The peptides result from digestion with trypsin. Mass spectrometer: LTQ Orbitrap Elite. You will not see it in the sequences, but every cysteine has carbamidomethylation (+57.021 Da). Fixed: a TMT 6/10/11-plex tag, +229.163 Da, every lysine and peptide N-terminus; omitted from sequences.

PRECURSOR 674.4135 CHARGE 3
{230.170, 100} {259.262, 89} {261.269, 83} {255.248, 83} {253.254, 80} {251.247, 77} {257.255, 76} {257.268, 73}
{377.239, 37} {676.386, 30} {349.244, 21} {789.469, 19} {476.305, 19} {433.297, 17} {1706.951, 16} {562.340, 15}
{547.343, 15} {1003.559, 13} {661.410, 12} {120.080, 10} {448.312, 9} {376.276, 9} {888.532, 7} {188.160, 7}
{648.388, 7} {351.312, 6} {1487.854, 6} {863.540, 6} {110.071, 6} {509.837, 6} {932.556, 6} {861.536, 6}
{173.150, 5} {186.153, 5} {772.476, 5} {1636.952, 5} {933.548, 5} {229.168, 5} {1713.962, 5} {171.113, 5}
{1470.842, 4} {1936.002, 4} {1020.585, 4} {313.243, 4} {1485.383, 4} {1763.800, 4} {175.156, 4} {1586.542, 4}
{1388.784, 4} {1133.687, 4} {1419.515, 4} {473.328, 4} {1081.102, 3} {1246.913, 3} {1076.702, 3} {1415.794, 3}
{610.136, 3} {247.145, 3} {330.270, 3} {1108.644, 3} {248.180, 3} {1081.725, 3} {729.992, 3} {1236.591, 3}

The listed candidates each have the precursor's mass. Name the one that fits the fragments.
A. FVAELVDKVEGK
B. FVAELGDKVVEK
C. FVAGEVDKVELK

Select A (FVAELVDKVEGK).

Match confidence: firm
Fragment ions: [(230.170, "cleaved tag"), (377.239, "b1"), (676.386, "b4"), (349.244, "a1"), (789.469, "b5"), (476.305, "b2"), (433.297, "y2"), (562.340, "y3"), (547.343, "b3"), (1003.559, "b7"), (661.410, "y4"), (120.080, "immonium F"), (448.312, "a2"), (376.276, "y1"), (888.532, "b6"), (648.388, "a4"), (509.837, "y5^2+"), (1133.687, "y6")]